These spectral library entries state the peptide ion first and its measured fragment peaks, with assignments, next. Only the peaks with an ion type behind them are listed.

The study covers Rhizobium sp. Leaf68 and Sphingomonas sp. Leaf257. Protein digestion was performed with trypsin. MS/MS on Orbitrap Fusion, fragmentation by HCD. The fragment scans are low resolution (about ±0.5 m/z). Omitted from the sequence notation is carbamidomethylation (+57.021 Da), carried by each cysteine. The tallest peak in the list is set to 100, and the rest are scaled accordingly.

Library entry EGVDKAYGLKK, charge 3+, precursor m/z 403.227
680.5:4 y(6) 13C
679.5:19 y(6)
609.4:4 y(5) 13C
608.4:12 y(5)
582.3:23 b(6)-H2O
539.9:5 y(10)++
511.3:9 y(9)++ or b(5)-H2O
461.9:20 y(8)++
453.0:9 y(8)-H2O++
446.3:6 y(4) 13C
445.3:28 y(4)
388.3:4 y(3)
383.2:4 b(4)-H2O
340.3:3 y(6)++
275.2:14 y(2)
268.1:4 b(3)-H2O
169.1:10 b(2)-H2O
159.1:2 a(2)
147.1:16 y(1)
136.1:59 immonium Y
129.1:100 y(1)-H2O
Chance of being right: 0.99

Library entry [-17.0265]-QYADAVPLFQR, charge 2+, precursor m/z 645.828
945.4:2 y(8)
830.5:4 y(7)
759.5:9 y(6)
661.4:18 y(5) 13C
660.4:100 y(5)
643.4:4 y(5)-NH3
636.9:2 prec-H2O++
533.2:3 b(5) 13C
532.2:21 b(5)
504.3:5 a(5)
462.1:5 b(4) 13C
461.2:51 b(4)
450.1:5 y(3)
346.1:10 b(3)
330.6:5 y(5)++
318.1:3 a(3)
303.2:2 y(2)
275.1:3 b(2)
258.1:8 b(2)-NH3
247.2:3 a(2)
175.1:5 y(1)
136.1:3 immonium Y
120.1:3 immonium F
Chance of being right: 0.99